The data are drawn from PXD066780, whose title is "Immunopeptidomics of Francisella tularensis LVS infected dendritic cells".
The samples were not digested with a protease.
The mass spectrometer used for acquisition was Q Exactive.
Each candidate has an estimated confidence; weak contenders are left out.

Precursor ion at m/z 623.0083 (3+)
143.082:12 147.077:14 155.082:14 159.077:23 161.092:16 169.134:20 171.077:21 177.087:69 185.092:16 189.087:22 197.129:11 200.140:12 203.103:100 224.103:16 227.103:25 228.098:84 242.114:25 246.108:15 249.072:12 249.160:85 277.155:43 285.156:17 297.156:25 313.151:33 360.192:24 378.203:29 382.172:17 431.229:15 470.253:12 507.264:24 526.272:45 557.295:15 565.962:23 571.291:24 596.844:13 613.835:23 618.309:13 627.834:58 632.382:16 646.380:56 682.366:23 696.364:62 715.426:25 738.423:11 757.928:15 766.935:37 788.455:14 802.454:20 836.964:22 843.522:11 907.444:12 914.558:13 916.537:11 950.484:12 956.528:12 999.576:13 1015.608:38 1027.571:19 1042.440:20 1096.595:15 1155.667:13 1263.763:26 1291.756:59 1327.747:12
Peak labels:
m/z 177.087: y2 +TG
m/z 277.155: b2 +LY
m/z 378.203: b3 +T
m/z 596.844: b11(2+)
m/z 1291.756: b12 +V
m/z 646.380: b12(2+)
m/z 738.423: b14(2+) +PS
m/z 766.935: b15(2+) +G
m/z 802.454: b16(2+) +A
m/z 159.077: y2-H2O
m/z 246.108: y3-H2O
m/z 360.192: b3-H2O
m/z 431.229: b4-H2O
m/z 757.928: b15-H2O(2+)
m/z 836.964: b17-H2O(2+)
m/z 249.160: a2
m/z 1263.763: a12
m/z 224.103: internal-PSG-H2O
m/z 242.114: internal-PSG
m/z 313.151: internal-PSGA
Best match: LYTAKGLFRAAVPSGASTG [good]
Monoisotopic mass: 1865.9999 Da | Precursor mass error: +1.7 ppm